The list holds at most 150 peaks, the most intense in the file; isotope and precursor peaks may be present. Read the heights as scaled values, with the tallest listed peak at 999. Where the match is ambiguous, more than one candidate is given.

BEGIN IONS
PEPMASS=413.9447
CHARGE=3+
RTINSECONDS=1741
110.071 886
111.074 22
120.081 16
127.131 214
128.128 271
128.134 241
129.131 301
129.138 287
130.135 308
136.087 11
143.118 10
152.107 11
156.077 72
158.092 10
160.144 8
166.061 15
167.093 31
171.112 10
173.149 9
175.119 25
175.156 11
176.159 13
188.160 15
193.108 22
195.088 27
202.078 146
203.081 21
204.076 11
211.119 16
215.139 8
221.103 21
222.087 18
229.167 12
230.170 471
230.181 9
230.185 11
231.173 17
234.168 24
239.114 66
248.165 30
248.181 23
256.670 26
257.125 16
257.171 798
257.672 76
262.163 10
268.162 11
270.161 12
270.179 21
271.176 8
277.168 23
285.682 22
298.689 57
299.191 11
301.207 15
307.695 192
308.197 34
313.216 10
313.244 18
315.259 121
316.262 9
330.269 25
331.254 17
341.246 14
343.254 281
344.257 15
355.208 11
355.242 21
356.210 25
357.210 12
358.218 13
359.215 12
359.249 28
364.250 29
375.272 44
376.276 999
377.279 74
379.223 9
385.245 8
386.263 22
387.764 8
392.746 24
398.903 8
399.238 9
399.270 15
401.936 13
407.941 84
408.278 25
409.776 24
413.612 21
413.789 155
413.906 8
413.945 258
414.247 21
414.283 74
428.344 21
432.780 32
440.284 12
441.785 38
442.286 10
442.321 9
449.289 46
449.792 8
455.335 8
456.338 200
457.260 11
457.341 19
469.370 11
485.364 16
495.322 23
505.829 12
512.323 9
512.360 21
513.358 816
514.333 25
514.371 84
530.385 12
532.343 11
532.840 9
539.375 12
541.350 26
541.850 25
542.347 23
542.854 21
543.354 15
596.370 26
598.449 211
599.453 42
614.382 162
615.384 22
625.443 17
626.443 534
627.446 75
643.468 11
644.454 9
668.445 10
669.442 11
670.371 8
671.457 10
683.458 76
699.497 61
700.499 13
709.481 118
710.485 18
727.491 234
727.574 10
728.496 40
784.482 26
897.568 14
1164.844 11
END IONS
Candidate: (+229.16)-IITAVHK(+229.16)
Confidence: more likely than not
Observed mass: 1238.812 Da
Annotated peaks: y1 376.276; y2++ 257.171; y5 784.482; y5++ 392.746; y6 897.568; y6++ 449.289; b1 343.254; b2 456.338; b5 727.491; b6++ 432.780; y1-NH3 359.249; y2-H2O 495.322; y6-H2O++ 440.284; b3-H2O 539.375; b5-H2O 709.481; a1 315.259; a2 428.344; a5 699.497; prec-H2O+++ 407.941; prec+++ 413.945; AV-CO internal 143.118; AV internal 171.112; IT internal 215.139; ITAV internal 385.245; imm H 110.071; intact tag 230.170; tag reporter 127.131; tag reporter 128.128; tag reporter 128.134; tag reporter 129.131; tag reporter 129.138; tag reporter 130.135; imm H isotope 111.074; intact tag isotope 231.173; y2++ isotope 257.672; a1 isotope 316.262; b1 isotope 344.257; y1 isotope 377.279; prec-H2O+++ isotope 408.278; prec+++ isotope 414.283; y6++ isotope 449.792; b2 isotope 457.341; a5 isotope 700.499; b5-H2O isotope 710.485; b5 isotope 728.496

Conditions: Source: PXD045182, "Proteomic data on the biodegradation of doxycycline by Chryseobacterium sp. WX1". Source organism: Chryseobacterium sp. P567. Sample conditions: strain: WX1; material: cells; time: 24 h; medium: doxycycline degradation medium. Digestion of the proteins employed trypsin. Recorded with HCD fragmentation (instrument: Orbitrap Exploris 480).